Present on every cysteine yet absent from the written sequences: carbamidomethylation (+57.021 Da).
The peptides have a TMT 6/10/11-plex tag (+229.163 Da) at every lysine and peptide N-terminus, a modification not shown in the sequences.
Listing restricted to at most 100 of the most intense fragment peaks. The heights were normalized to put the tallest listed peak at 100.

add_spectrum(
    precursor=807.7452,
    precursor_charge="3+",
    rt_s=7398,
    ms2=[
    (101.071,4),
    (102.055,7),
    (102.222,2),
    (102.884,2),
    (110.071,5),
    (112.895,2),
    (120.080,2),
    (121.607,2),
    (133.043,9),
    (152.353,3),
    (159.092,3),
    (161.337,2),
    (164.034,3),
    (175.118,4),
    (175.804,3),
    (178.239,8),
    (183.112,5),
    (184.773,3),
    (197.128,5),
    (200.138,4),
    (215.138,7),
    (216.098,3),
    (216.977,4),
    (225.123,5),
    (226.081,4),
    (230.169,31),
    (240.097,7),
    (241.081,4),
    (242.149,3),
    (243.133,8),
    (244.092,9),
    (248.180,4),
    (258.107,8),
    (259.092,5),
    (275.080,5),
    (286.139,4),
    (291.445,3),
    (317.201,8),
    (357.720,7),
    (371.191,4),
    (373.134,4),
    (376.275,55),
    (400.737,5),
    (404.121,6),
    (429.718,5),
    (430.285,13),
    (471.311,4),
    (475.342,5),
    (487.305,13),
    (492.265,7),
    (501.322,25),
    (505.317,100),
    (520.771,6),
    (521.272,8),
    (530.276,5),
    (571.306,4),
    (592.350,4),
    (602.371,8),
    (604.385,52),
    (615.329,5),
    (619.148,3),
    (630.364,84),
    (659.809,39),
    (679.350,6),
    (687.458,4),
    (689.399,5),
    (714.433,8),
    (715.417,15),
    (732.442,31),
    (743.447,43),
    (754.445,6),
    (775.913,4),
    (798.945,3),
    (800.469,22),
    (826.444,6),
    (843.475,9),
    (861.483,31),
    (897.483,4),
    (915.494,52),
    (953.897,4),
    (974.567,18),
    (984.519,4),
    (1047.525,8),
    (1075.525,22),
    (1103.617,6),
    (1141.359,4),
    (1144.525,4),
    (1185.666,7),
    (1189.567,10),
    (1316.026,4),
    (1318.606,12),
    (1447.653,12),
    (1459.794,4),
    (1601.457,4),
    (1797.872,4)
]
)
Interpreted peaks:
- 376.28: y1
- 505.32: y2
- 604.39: y3
- 732.44: y4
- 861.48: y5
- 974.57: y6
- 1103.62: y7
- 317.20: b1
- 430.29: b2
- 501.32: b3
- 630.36: b4
- 743.45: b5
- 800.47: b6
- 915.49: b7
- 1075.53: b8
- 1189.57: b9
- 1318.61: b10
- 1447.65: b11
- 487.31: y2-H2O
- 714.43: y4-H2O
- 715.42: y4-NH3
- 357.72: y4-H2O²⁺
- 843.48: y5-H2O
- 897.48: b7-H2O
- 602.37: a4
- 1047.53: a8
- 215.14: int EL-CO
- 216.10: int NE-CO
- 225.12: int EL-H2O
- 226.08: int NE-H2O
- 240.10: int EQ-H2O
- 241.08: int EE-H2O
- 243.13: int EL
- 244.09: int NE
- 258.11: int EQ
- 259.09: int EE
- 275.08: int CN
- 286.14: int LGD
- 371.19: int LEQ
- 373.13: int NEE
- 404.12: int CNE
- 101.07: immonium Q
- 102.06: immonium E
- 133.04: immonium C(cam)
- 230.17: tag ion
Assignment: SLAELGDCNEELEQVEK - firm, 99%
Modifications: only the fixed ones; Molecular formula: C96[13C]8H171N23[15N]2O38S; Calculated monoisotopic mass: 2420.2147 Da; Precursor error: -0.4 ppm; Explained intensity: 77%; Backbone bonds with an ion: 16 of 16; Source protein: Spondin-1 (SPON1, A0ABI7XIF1); Position in protein: 643-659; Taxon: Felis catus; Neutral mass: 2420.214 Da; Stretches of unproven order: none

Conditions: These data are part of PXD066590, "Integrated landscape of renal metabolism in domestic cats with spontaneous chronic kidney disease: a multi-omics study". The sample derives from Felis catus. The sample: material: kidney cortex. Protease for the digest: trypsin. Instrument: Orbitrap Fusion Lumos.